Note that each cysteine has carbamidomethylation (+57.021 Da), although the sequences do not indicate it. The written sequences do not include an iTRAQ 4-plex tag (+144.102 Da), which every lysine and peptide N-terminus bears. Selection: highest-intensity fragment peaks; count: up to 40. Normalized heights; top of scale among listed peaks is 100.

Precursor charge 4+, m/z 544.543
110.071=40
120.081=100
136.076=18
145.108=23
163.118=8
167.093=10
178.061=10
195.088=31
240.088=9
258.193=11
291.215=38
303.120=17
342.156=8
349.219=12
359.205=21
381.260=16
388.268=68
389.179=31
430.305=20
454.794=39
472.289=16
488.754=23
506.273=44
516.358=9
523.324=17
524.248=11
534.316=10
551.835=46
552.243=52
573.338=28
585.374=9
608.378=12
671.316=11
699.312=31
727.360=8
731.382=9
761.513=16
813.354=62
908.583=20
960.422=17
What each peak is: {"Imm-F": 120.081, "y2+": 388.268, "b5+": 813.354, "b3+": 552.243, "y7++": 551.835, "Imm-H": 110.071, "y5++": 454.794, "y1+": 291.215, "b2+": 389.179, "b4+": 699.312, "int GH": 195.088, "whole tag": 145.108, "y5+": 908.583, "Imm-Y": 136.076, "b6+": 960.422, "y6++": 523.324, "y4++": 381.260, "y4+": 761.513, "y6+++": 349.219, "y8++": 608.378, "a4+": 671.316, "a3+": 524.248, "int GH-CO": 167.093, "int GHF": 342.156}
Best hit: EDYFNFLGHFTKPK
Estimated confidence: very strong, 99%
Lower-ranked matches: n/a
Modified residues: only the fixed ones
Theoretical neutral mass: 2174.1526 Da
Explained intensity: 74%
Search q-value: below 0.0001
Protein: EF-hand calcium-binding domain-containing protein 6 (Efcab6, Q6P1E8)
Protein's organism: Mus musculus
Stretches of unproven order: E1-D2, T11-K12

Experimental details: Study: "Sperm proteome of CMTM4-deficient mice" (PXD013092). This one is from Mus musculus. Recorded for this sample: material: sperm; itraq mix: Cmtm4 knockout and wild type. The digestion used trypsin. Instrument: Q Exactive.